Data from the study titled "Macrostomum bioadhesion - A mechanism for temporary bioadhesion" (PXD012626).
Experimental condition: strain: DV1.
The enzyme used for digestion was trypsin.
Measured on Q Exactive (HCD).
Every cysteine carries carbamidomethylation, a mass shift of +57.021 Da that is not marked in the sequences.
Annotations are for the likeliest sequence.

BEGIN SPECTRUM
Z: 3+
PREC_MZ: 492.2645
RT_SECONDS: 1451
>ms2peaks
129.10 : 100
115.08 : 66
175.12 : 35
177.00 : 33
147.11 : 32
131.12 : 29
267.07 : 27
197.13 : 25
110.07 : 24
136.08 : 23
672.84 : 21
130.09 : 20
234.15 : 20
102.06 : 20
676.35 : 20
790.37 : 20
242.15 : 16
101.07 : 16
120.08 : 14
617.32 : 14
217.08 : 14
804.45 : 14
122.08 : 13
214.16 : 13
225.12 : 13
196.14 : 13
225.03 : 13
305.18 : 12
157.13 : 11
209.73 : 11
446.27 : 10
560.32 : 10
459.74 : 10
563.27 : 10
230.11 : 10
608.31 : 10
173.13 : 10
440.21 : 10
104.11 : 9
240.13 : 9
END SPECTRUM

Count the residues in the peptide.
13 residues long.

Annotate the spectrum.
147.11 = y(1) +K, 234.15 = y(2) +S, 305.18 = y(3) +A, 563.27 = y(5) +EE, 676.35 = y(6) +L, 804.45 = y(7) +K, 617.32 = y(11) 2+, 242.15 = b(2) +LQ, 129.10 = y(1)-H2O, 130.09 = y(1)-NH3, 608.31 = y(11)-H2O 2+, 672.84 = y(12)-NH3 2+, 225.12 = b(2)-NH3, 214.16 = a(2), 101.07 = immonium Q, 102.06 = immonium E

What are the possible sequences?
LQEATQKLEEASK [99%]

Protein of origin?
Tropomyosin (A0A1I8HY95), residues 106 to 118; the same sequence is also encoded elsewhere (other genes: 3).

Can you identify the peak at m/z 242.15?
Peak m/z 242.15 -> b(2): the first 2 residues (LQ), charge 1+.